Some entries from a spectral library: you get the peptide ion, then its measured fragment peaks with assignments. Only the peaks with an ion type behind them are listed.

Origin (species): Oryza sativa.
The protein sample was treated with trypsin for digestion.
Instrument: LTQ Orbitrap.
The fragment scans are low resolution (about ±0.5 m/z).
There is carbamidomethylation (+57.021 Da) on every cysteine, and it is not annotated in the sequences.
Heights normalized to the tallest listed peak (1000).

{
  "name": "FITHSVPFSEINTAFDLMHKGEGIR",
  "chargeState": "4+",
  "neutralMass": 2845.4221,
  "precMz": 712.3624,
  "peaks": [[795.14, 1000, "y14 2+"], [738.19, 277, "y13 2+"], [687.44, 269, "y12 2+"], [1145.46, 199, "b10"], [785.93, 183, "y14-H2O 2+ or b21-H2O 3+"], [685.30, 157, "b6"], [573.47, 154, "b10 2+"], [959.66, 119, "y17 2+"], [851.40, 116, "y15 2+"], [667.34, 90, "b6-H2O"], [629.99, 88, "b11 2+"], [929.49, 87, "b8"], [521.05, 85, "y9 2+"], [1146.48, 65, "b10 isotope"], [531.32, 64, "y5"], [916.04, 57, "y16 2+"], [686.49, 43, "b6 isotope"], [668.44, 30, "b6-H2O isotope"]]
}
Estimated confidence: very strong

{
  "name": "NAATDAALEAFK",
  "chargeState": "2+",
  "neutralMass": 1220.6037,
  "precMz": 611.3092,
  "peaks": [[602.26, 1000, "parent-H2O 2+"], [965.22, 694, "y9"], [1036.44, 561, "y10"], [494.26, 249, "y4"], [864.30, 211, "y8"], [1075.36, 188, "b11"], [678.26, 150, "y6"], [749.31, 78, "y7"], [365.09, 74, "y3"], [544.15, 70, "b6"], [728.40, 59, "b8"], [928.39, 57, "b10"], [857.26, 46, "b9"], [750.36, 35, "y7 isotope"]]
}
Estimated confidence: very strong